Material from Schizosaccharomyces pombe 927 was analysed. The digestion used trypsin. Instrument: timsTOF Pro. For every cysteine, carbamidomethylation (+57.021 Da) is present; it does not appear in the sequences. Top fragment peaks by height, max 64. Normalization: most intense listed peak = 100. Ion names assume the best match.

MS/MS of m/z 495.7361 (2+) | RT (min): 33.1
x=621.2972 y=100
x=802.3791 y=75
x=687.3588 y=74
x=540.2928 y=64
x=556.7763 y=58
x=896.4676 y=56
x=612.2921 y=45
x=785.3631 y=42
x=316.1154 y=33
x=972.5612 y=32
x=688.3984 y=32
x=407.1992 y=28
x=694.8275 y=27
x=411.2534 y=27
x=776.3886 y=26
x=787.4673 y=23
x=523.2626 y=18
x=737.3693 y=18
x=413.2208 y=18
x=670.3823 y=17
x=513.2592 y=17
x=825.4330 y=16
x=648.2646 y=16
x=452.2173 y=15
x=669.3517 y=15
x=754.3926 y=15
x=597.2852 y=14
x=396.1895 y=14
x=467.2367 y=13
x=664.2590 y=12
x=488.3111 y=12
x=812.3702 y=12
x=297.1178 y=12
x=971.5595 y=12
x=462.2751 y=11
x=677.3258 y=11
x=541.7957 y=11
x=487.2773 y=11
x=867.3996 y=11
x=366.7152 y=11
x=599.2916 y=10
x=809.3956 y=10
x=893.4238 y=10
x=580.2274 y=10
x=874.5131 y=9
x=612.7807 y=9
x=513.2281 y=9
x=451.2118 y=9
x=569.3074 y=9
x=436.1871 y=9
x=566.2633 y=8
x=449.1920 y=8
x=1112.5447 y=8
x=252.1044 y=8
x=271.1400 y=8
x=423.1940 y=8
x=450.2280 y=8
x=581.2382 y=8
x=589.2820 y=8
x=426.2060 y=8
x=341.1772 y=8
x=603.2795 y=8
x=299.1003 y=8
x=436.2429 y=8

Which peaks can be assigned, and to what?
y3 411.2534, y7(2+) 452.2173, y4-NH3 523.2626, y4 540.2928, b5 580.2274, y5-H2O 669.3517, y5 687.3588, y6-NH3 785.3631, y6 802.3791

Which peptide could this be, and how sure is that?
STDFEVHR 99%

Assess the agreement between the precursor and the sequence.
The error is +1.0 ppm relative to the theoretical m/z of 495.7356.